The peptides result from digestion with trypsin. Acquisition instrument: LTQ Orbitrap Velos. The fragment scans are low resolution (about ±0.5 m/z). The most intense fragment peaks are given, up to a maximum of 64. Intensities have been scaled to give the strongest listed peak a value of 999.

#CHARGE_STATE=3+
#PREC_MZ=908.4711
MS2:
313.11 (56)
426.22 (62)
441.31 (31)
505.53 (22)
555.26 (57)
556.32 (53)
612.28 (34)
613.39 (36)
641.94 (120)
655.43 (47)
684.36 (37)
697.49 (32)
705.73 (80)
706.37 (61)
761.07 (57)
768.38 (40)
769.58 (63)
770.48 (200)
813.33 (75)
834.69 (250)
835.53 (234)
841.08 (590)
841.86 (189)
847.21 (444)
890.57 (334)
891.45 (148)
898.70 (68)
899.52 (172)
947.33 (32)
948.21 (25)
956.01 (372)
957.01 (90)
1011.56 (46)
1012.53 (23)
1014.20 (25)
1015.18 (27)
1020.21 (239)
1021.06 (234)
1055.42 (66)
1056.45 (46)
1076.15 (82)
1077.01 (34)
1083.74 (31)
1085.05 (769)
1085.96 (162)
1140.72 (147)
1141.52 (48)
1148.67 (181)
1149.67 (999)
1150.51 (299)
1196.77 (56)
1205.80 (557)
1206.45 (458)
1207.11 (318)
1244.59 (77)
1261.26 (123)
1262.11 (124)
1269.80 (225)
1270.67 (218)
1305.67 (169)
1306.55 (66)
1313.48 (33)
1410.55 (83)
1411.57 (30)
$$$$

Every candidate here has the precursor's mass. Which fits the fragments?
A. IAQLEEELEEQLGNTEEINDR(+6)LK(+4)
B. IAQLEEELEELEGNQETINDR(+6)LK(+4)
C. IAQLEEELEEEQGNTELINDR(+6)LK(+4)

The peptide is IAQLEEELEEEQGNTELINDR(+6)LK(+4) (C). The counts of b and y ions that match are 20 for A, 18 for B and 26 for C.

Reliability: 0.99
Labelled peaks: b3 313.11; y7^2+ 441.31; b5 555.26; y10^2+ 613.39; y11^2+ 641.94; y5 655.43; b6 684.36; y12^2+ 705.73; y6 768.38; y13^2+ 770.48; b7 813.33; y14^2+ 834.69; y21^3+ 847.21; y15-H2O^2+ 890.57; y15^2+ 899.52; y16^2+ 956.01; y17-H2O^2+ 1011.56; b9 1055.42; b9 isotope 1056.45; y18-H2O^2+ 1076.15; y18^2+ 1085.05; b20-H2O^2+ or y19-H2O^2+ 1140.72; y19^2+ or b20^2+ 1149.67; y20^2+ 1205.80; y21-H2O^2+ 1261.26; y22^2+ 1305.67; b11 1313.48; y12 1410.55; y12 isotope 1411.57